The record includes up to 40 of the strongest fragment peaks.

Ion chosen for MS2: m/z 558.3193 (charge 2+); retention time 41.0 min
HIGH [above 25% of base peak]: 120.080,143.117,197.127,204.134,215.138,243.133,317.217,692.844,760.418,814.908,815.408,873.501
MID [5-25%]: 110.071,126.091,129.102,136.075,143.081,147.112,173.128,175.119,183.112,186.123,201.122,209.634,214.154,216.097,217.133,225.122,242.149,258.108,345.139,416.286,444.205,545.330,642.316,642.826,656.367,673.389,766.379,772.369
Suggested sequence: ELLSQEVLGK [99%]
Calculated mass: 1114.6234 Da; Matched intensity: 52%; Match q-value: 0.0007; Precursor neutral mass: 1114.624 Da
Identified fragments: {"y1-H2O+": 129.102, "y1+": 147.112, "internal LS-CO": 173.128, "internal LS-H2O": 183.112, "y2-H2O+": 186.123, "internal LS": 201.122, "y2+": 204.134, "a2+": 215.138, "internal SQ": 216.097, "b2-H2O+": 225.122, "b2+": 243.133, "internal QE": 258.108, "y3+": 317.217, "internal SQE": 345.139, "y4+": 416.286, "internal SQEV": 444.205, "y5+": 545.330, "y6+": 673.389, "y7+": 760.418, "y8+": 873.501}

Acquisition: Proteolysis: trypsin. Instrument | Q Exactive HF-X.